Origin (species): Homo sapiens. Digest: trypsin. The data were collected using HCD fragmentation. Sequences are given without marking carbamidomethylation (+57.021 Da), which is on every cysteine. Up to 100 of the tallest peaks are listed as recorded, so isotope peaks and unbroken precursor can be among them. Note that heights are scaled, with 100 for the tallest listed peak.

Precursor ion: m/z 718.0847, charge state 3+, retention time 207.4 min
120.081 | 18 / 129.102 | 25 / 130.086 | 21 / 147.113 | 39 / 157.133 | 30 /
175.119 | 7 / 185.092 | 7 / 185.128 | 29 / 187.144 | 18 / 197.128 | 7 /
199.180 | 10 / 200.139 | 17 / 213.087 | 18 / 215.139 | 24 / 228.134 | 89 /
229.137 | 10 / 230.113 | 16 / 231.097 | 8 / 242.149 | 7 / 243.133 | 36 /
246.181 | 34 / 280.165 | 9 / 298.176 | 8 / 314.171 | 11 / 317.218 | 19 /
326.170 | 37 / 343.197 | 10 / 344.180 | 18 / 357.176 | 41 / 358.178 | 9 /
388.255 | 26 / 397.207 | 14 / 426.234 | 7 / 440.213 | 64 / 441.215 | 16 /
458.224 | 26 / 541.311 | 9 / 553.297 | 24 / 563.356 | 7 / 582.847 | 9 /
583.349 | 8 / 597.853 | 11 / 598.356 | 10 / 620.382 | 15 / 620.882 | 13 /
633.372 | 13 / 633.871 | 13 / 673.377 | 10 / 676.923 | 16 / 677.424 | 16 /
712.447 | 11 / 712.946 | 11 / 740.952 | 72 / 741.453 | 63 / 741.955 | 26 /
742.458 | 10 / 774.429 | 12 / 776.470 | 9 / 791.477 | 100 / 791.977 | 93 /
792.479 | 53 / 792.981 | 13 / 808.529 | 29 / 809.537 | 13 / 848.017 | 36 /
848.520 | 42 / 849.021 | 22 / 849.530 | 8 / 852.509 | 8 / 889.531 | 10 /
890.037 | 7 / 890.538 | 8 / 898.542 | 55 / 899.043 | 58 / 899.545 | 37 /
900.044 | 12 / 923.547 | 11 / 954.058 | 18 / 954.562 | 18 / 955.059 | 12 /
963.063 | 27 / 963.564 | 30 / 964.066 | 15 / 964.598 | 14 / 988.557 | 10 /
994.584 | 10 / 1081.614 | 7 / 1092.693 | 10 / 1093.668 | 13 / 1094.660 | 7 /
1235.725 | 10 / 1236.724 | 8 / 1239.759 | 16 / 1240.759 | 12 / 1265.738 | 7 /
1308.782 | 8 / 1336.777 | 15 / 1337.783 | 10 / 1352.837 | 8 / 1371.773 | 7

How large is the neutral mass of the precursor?
2151.232 Da [(m/z − 1.00728) × 3].

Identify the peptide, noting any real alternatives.
(+43.01)-ALETLTGALFQRPPLIAAVK
Conf.: very high, 99%

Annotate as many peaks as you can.
Imm-F = 120.081; y1-H2O = 129.102; y1-NH3 = 130.086; y1 = 147.113; int(AL-CO) = 157.133; int(AL) = 185.128; int(TL-CO) = 187.144; int(TL-H2O) = 197.128; a2 = 200.139; int(ET-H2O) = 213.087; int(TL) = 215.139; b2 = 228.134; b2 isotope = 229.137; int(TGA) = 230.113; int(ET) = 231.097; int(GAL) = 242.149; int(LE) = 243.133; y2 = 246.181; y3 = 317.218; int(LET-H2O) = 326.170; int(LTGA) = 343.197; int(LET) = 344.180; b3 = 357.176; b3 isotope = 358.178; y4 = 388.255; b4-H2O = 440.213; b4-H2O isotope = 441.215; b4 = 458.224; b5-H2O = 553.297; int(PPLIAA) = 563.356; y11 2+ = 620.382; y11 2+ isotope = 620.882; y12 2+ = 676.923; y12 2+ isotope = 677.424; y13 2+ = 712.447; y13 2+ isotope = 712.946; y14 2+ = 740.952; y14 2+ isotope = 741.453; y14 2+ 2nd isotope = 741.955; y14 2+ 3rd isotope = 742.458; y15 2+ = 791.477; y15 2+ isotope = 791.977; y15 2+ 2nd isotope = 792.479; y15 2+ 3rd isotope = 792.981; y8 = 808.529; y8 isotope = 809.537; y16 2+ = 848.017; y16 2+ isotope = 848.520; y16 2+ 2nd isotope = 849.021; y16 2+ 3rd isotope = 849.530; y17-H2O 2+ = 889.531; y17-H2O 2+ isotope = 890.037; y17-H2O 2+ 2nd isotope = 890.538; y17 2+ = 898.542; y17 2+ isotope = 899.043; y17 2+ 2nd isotope = 899.545; y17 2+ 3rd isotope = 900.044; y18 2+ = 963.063; y18 2+ isotope = 963.564; y18 2+ 2nd isotope = 964.066; y10 = 1092.693; y11 = 1239.759; y11 isotope = 1240.759; y12 = 1352.837

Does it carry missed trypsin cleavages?
It has none.

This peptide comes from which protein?
H/ACA ribonucleoprotein complex subunit DKC1 (DKC1, O60832), residues 172 to 191.

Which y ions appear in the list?
y1, y2, y3, y4, y8, y10, y11, y12, y13, y14, y15, y16, y17 and y18.

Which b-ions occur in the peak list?
b2, b3 and b4.